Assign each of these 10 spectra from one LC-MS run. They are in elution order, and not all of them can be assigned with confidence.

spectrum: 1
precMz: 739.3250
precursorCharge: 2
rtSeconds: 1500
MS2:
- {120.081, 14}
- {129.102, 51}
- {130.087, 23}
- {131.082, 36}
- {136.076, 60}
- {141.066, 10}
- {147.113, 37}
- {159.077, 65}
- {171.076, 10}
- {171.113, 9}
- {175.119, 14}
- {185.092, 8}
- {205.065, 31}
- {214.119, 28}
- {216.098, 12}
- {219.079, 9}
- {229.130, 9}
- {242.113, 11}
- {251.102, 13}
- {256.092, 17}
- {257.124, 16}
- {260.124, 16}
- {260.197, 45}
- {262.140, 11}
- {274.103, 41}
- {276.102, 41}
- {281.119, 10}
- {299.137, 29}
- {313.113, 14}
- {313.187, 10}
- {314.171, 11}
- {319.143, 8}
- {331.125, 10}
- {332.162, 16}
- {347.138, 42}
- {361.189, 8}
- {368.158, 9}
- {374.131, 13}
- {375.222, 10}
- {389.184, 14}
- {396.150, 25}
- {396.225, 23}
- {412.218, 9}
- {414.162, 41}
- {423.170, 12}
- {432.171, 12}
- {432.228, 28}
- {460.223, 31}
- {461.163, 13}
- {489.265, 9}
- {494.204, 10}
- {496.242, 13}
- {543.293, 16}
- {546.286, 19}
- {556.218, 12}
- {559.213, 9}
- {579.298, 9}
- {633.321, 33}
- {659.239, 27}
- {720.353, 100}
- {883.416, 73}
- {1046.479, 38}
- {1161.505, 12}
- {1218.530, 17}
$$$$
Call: TGTGDYYSSGNDLK
P(correct): 99%
Precursor mass error: -1.0 ppm; Cleavages seen: 12 of 13
Marked peaks: 147.113 y1, 260.197 y2, 375.222 y3, 489.265 y4, 546.286 y5, 633.321 y6, 720.353 y7, 883.416 y8, 1046.479 y9, 1161.505 y10, 1218.530 y11, 159.077 b2, 260.124 b3, 432.171 b5, 129.102 y1-H2O, 130.087 y1-NH3, 141.066 b2-H2O, 242.113 b3-H2O, 299.137 b4-H2O, 414.162 b5-H2O, 131.082 a2, 216.098 internal GTG, 251.102 internal YS, 256.092 internal TGD-H2O, 274.103 internal TGD, 331.125 internal GTGD, 374.131 internal SGND, 136.076 immonium Y

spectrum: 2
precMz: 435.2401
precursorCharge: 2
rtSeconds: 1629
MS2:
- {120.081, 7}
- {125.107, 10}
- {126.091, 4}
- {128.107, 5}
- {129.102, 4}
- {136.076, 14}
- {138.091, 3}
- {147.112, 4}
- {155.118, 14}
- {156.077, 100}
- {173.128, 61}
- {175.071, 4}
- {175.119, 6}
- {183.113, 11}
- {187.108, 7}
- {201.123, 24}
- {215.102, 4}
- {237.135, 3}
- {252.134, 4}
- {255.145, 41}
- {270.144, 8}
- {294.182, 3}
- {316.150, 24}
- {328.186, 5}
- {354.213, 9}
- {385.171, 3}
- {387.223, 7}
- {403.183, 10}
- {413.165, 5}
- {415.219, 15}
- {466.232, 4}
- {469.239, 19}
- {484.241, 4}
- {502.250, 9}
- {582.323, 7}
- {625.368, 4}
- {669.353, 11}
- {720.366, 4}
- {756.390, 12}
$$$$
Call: LSSLDVVH
P(correct): 99%
Precursor mass error: +0.2 ppm; Cleavages seen: 7 of 7
Marked peaks: 156.077 y1, 255.145 y2, 354.213 y3, 469.239 y4, 582.323 y5, 669.353 y6, 756.390 y7, 201.123 b2, 237.135 y2-H2O, 183.113 b2-H2O, 270.144 b3-H2O, 173.128 a2, 175.071 internal SS, 187.108 internal DV-CO, 215.102 internal DV, 316.150 internal SLD, 328.186 internal LDV, 403.183 internal SSLD, 415.219 internal SLDV

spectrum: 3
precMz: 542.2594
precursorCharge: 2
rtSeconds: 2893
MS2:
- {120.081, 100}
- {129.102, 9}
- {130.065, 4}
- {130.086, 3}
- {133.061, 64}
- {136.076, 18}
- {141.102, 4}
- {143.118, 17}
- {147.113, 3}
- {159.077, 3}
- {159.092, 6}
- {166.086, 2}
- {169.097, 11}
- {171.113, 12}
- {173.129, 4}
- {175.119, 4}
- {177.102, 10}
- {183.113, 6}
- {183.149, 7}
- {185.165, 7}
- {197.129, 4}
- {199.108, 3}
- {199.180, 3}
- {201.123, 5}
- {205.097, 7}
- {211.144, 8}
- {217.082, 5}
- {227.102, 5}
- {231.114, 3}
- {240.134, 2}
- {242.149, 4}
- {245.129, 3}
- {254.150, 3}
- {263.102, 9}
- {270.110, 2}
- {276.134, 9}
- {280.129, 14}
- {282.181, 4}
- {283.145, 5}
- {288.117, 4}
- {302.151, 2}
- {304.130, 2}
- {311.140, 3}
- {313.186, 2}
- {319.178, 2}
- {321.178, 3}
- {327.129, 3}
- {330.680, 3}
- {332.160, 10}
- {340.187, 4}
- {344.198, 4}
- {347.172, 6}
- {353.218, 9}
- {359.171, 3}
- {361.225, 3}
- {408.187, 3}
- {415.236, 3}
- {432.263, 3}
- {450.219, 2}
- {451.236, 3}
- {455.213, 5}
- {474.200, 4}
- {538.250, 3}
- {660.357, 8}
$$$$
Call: AAFGLSEAGFN
P(correct): 55%
Alternative assignments: anything else [45%]
Marked peaks: 133.061 y1, 280.129 y2, 408.187 y4, 347.172 b4, 263.102 y2-NH3, 319.178 a4, 143.118 internal GL-CO, 171.113 internal GL, 173.129 internal LS-CO, 177.102 internal FG-CO, 183.113 internal LS-H2O, 201.123 internal LS, 205.097 internal FG, 217.082 internal SE, 270.110 internal SEA-H2O, 276.134 internal AFG, 288.117 internal SEA, 120.081 immonium F

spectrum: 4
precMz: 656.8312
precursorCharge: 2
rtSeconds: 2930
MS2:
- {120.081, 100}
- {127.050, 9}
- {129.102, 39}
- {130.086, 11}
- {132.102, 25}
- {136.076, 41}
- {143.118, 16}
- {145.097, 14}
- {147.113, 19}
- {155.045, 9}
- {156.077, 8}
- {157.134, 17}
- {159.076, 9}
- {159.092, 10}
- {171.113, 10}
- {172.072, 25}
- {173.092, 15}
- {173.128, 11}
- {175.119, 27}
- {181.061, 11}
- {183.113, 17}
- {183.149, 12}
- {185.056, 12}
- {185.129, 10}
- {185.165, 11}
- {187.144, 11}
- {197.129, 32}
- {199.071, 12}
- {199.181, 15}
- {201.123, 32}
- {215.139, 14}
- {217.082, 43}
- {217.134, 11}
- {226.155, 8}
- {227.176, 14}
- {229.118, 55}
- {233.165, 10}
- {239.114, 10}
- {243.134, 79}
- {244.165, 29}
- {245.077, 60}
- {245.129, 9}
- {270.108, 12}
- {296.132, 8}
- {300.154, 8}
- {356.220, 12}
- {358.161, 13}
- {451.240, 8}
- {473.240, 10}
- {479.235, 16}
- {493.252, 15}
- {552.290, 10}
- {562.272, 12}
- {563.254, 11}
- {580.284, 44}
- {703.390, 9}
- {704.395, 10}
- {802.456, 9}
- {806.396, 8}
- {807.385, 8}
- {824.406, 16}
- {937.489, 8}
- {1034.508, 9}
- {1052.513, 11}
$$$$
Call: GNLGHTPFLDEL
P(correct): 99%
Precursor mass error: +1.5 ppm; Cleavages seen: 7 of 11
Marked peaks: 132.102 y1, 172.072 b2, 479.235 b5, 580.284 b6, 824.406 b8, 937.489 b9, 1052.513 b10, 243.134 y2-H2O, 358.161 y3-H2O, 155.045 b2-NH3, 562.272 b6-H2O, 563.254 b6-NH3, 806.396 b8-H2O, 807.385 b8-NH3, 1034.508 b10-H2O, 451.240 a5, 552.290 a6, 473.240 internal PFLD, 120.081 immonium F

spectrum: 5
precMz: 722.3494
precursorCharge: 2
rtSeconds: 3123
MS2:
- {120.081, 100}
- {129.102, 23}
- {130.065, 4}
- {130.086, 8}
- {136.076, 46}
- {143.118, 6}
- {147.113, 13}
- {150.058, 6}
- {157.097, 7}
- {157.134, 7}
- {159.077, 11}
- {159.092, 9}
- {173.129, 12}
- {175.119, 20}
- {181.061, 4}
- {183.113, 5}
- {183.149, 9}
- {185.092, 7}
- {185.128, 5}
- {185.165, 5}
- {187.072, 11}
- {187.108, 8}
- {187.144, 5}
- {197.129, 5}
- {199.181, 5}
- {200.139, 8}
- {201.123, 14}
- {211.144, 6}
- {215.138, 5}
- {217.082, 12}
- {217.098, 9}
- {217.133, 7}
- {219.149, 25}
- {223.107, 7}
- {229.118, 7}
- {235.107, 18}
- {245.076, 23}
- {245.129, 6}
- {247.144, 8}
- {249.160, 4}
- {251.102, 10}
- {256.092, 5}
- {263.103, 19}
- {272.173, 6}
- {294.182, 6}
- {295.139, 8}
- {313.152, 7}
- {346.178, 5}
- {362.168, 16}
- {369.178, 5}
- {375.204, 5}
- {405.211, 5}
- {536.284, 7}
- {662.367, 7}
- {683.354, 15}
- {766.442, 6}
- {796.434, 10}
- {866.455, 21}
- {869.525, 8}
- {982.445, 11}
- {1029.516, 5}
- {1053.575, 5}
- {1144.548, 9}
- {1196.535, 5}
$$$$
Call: DELSYFLVDSAGK
P(correct): 25%
Alternative assignments: FVDVWTYEMPR picked at isotope +1 [5%]; anything else [70%]
Marked peaks (top candidate): 147.113 y1, 245.076 b2, 129.102 y1-H2O, 130.086 y1-NH3, 187.108 y2-NH3, 217.082 a2, 120.081 immonium F, 136.076 immonium Y

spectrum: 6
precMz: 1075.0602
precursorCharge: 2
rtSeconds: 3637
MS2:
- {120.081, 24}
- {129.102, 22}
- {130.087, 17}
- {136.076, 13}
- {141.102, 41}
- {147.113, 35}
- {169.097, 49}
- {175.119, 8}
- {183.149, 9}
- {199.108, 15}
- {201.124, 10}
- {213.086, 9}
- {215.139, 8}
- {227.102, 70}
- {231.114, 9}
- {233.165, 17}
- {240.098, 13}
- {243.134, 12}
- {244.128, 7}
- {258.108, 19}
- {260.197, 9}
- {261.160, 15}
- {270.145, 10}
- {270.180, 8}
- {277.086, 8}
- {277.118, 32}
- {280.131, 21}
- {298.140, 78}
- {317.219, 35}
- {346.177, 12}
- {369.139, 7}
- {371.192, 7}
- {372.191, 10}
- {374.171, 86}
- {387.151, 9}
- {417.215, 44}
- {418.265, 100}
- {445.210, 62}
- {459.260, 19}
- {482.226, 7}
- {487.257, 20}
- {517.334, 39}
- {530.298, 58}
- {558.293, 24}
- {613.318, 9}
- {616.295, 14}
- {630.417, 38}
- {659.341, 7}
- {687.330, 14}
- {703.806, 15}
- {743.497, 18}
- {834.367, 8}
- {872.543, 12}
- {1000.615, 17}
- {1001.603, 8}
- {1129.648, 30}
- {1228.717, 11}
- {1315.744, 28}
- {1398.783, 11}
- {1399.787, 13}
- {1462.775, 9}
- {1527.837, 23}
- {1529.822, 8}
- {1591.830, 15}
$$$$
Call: APEFIEM[Oxidation]SVEQEILVTGIK
P(correct): 99%
Precursor mass error: +1.6 ppm; Cleavages seen: 17 of 18
Marked peaks: 147.113 y1, 260.197 y2, 317.219 y3, 418.265 y4, 517.334 y5, 630.417 y6, 743.497 y7, 872.543 y8, 1000.615 y9, 1129.648 y10, 1228.717 y11, 1315.744 y12, 1462.775 y13, 1591.830 y14, 169.097 b2, 298.140 b3, 445.210 b4, 558.293 b5, 687.330 b6, 834.367 b7, 129.102 y1-H2O, 130.087 y1-NH3, 1398.783 y13-CH4SO, 280.131 b3-H2O, 141.102 a2, 270.145 a3, 417.215 a4, 530.298 a5, 659.341 a6, 199.108 internal PE-CO, 201.124 internal VT, 215.139 internal IE-CO, 227.102 internal PE, 233.165 internal FI-CO, 240.098 internal EQ-H2O, 243.134 internal IE, 258.108 internal EQ, 261.160 internal FI, 277.086 internal EM[Oxidation], 277.118 internal EF, 369.139 internal EQE-H2O, 371.192 internal QEI, 374.171 internal PEF, 387.151 internal EQE, 487.257 internal PEFI, 616.295 internal PEFIE, 120.081 immonium F, 1399.787 y13-CH4SO 13C

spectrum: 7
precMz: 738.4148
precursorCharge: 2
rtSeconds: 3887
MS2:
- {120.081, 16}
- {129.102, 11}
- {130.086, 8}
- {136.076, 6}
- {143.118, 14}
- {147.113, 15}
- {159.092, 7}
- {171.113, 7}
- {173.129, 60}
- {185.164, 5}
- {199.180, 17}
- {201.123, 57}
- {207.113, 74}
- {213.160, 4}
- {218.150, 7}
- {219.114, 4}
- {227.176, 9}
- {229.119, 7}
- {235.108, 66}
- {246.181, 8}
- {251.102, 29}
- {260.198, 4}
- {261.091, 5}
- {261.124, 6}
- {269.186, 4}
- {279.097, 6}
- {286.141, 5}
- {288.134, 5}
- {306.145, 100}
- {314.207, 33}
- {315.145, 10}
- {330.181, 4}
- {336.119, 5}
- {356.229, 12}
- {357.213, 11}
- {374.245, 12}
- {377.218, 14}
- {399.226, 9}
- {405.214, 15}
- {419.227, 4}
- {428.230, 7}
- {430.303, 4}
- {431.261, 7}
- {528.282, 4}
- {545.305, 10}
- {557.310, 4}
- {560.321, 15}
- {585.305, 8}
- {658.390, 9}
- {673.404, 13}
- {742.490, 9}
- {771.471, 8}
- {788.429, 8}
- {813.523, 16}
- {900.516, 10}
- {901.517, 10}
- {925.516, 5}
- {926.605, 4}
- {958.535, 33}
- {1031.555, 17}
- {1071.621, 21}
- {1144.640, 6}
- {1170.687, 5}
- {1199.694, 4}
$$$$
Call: SFAVLGLDLWQVK
P(correct): 99%
Precursor mass error: -2.3 ppm; Cleavages seen: 11 of 12
Marked peaks: 147.113 y1, 246.181 y2, 374.245 y3, 560.321 y4, 673.404 y5, 788.429 y6, 901.517 y7, 958.535 y8, 1071.621 y9, 1170.687 y10, 235.108 b2, 306.145 b3, 405.214 b4, 129.102 y1-H2O, 130.086 y1-NH3, 356.229 y3-H2O, 357.213 y3-NH3, 288.134 b3-H2O, 557.310 b6-H2O, 207.113 a2, 377.218 a4, 143.118 internal AV-CO, 171.113 internal AV, 185.164 internal VL-CO, 201.123 internal LD-CO, 213.160 internal VL, 219.114 internal FA, 229.119 internal LD, 286.141 internal GLD, 315.145 internal WQ, 399.226 internal LGLD, 428.230 internal LWQ, 528.282 internal LDLW, 120.081 immonium F, 159.092 immonium W

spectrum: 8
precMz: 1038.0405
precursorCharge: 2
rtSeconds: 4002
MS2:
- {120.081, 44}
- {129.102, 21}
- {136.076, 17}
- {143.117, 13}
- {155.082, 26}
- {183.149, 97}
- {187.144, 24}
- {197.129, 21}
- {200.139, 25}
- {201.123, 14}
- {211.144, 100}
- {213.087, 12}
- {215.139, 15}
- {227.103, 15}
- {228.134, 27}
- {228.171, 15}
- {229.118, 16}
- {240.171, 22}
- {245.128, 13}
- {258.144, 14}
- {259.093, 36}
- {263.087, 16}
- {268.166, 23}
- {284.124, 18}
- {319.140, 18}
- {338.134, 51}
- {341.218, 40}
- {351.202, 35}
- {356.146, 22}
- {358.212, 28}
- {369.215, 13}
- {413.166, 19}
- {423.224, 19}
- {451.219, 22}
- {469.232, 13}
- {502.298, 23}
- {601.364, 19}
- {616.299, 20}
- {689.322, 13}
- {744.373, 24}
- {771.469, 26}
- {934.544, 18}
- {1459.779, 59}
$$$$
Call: EEPLFPADELYGIVGANLK
P(correct): 90%
Precursor mass error: +2.0 ppm; Cleavages seen: 8 of 18
Marked peaks: 502.298 y5, 601.364 y6, 771.469 y8, 934.544 y9, 1459.779 y14, 259.093 b2, 356.146 b3, 469.232 b4, 616.299 b5, 129.102 y1-H2O, 338.134 b3-H2O, 451.219 b4-H2O, 228.134 internal VGA, 284.124 internal PAD, 341.218 internal IVGA, 358.212 internal PLF, 413.166 internal PADE, 120.081 immonium F, 136.076 immonium Y

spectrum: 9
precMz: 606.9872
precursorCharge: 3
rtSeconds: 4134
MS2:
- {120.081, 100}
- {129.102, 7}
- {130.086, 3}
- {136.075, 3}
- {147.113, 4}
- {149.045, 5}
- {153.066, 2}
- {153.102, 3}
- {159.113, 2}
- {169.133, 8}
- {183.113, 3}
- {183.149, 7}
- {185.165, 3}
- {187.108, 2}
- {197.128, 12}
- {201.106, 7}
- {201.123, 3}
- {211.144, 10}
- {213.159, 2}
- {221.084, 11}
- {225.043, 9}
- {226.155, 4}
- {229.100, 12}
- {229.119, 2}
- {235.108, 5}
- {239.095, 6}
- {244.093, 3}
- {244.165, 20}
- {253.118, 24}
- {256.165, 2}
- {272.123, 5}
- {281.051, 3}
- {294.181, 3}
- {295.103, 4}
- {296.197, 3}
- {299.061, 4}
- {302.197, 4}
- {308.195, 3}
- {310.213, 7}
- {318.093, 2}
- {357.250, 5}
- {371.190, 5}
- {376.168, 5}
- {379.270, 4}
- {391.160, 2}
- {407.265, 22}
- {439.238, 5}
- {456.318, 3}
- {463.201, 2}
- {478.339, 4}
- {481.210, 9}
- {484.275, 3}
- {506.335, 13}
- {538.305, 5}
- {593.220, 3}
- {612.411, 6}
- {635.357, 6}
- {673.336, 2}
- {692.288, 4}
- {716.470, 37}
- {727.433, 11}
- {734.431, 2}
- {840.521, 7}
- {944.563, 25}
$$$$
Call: N[Deamidated]SDQFVTSVLDGVVLPK
P(correct): 95%
Precursor mass error: -0.7 ppm; Cleavages seen: 10 of 16
Marked peaks: 147.113 y1, 244.165 y2, 357.250 y3, 456.318 y4, 612.411 y6, 727.433 y7, 840.521 y8, 318.093 b3, 593.220 b5, 692.288 b6, 129.102 y1-H2O, 130.086 y1-NH3, 226.155 y2-H2O, 256.165 internal GVV, 272.123 internal DGV, 310.213 internal VLP, 371.190 internal DGVV, 391.160 internal DQF, 120.081 immonium F

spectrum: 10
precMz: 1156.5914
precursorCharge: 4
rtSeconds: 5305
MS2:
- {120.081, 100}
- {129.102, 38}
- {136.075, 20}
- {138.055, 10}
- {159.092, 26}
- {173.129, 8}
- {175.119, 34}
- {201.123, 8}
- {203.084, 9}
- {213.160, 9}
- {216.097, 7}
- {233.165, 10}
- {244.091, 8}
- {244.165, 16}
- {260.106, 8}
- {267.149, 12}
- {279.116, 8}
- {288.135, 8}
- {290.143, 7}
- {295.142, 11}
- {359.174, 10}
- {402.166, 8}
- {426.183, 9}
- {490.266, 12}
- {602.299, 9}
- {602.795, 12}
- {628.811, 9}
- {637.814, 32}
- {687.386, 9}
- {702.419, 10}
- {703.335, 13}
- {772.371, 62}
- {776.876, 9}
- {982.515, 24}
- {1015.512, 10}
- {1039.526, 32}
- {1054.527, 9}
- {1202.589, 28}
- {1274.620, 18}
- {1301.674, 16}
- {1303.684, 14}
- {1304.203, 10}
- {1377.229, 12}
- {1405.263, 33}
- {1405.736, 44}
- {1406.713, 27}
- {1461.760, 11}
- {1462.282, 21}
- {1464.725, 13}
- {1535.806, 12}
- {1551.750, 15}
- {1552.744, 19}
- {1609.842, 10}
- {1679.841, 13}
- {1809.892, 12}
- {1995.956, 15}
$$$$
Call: GTNEWKTVVGMAMFFIGFTALVLIWEKSYVYGPIPHTFDR picked at isotope +2
P(correct): 90%
Cleavages seen: 19 of 39
Marked peaks: 175.119 y1, 290.143 y2, 772.371 y6, 982.515 y8, 1039.526 y9, 1202.589 y10, 1301.674 y11, 1464.725 y12, 1551.750 y13, 1679.841 y14, 1054.527 y17++, 1405.263 y24++, 1461.760 y25++, 402.166 b4, 1015.512 b9, 602.299 b11++, 1274.620 b12, 637.814 b12++, 703.335 b13++, 1552.744 b14, 776.876 b14++, 1535.806 b27++, 628.811 b12-H2O++, 173.129 internal TV-CO, 201.123 internal TV, 203.084 internal MA, 213.160 internal LV, 216.097 internal TN, 244.091 internal NE, 260.106 internal GMA, 267.149 internal FF-CO, 279.116 internal MF, 288.135 internal VGM, 295.142 internal FF, 359.174 internal VGMA, 426.183 internal MFF, 120.081 immonium F, 136.075 immonium Y, 159.092 immonium W

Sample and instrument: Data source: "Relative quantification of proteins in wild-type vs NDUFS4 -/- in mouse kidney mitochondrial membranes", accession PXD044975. The sample analysed here came from Mus musculus. Recorded for this sample: material: kidney mitochondrial membranes; genotype: wild type; health: healthy; time: age 4-5 weeks. Digestion was done with trypsin. Mass spectrometer: Q Exactive HF. Fragmentation method: HCD.